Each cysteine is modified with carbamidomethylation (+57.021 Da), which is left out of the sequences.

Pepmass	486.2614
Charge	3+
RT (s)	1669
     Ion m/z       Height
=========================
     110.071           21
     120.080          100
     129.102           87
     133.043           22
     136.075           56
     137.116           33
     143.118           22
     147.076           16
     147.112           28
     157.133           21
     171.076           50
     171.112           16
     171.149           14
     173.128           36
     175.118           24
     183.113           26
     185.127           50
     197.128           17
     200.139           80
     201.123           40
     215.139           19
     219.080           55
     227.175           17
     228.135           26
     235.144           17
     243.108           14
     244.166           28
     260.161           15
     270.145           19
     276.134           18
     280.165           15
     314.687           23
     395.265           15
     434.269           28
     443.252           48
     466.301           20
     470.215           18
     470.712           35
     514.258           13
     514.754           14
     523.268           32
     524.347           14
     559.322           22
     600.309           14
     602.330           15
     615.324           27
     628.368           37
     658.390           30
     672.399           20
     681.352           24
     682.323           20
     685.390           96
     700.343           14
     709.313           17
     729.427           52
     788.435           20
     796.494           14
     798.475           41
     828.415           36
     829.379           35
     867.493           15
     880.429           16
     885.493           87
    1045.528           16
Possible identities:
1. NLALCPANHAPLR(+10) [secure, 99%]
Modified residues: a heavy SILAC label on R13; Chemical formula: C56[13C]6H103N17[15N]4O17S; Theoretical neutral mass: 1455.7644 Da; Intensity explained: 25%; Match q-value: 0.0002; From protein: Catenin beta-1 (CTNNB1, P35222)
Identified fragments: 885.493 y_8 | 200.139 a_2 | 185.127 y_1 | 443.252 y_8++ | 523.268 y_9++ | 615.324 y_11++ | 228.135 b_2 | 133.043 C(cam) immonium | 110.071 H immonium | 788.435 y_7 | 466.301 y_4 | 1045.528 y_9 | 395.265 y_3 | 514.754 y_9-NH3++

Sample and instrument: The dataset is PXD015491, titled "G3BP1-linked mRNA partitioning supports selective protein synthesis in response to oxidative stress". Sampled organism(s): Homo sapiens. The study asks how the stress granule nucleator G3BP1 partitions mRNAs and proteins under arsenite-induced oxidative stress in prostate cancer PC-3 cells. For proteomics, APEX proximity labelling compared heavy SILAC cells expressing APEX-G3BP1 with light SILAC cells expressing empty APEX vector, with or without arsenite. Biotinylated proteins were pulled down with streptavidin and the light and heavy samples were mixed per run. Experimental condition: strain: PC-3; material: cells; extract: streptavidin pull-down of APEX-biotinylated proteins; silac mix: light empty-vector APEX control and heavy APEX-G3BP1. The digesting enzyme was trypsin. Tandem mass spectra were obtained on Orbitrap Fusion Lumos by means of HCD fragmentation.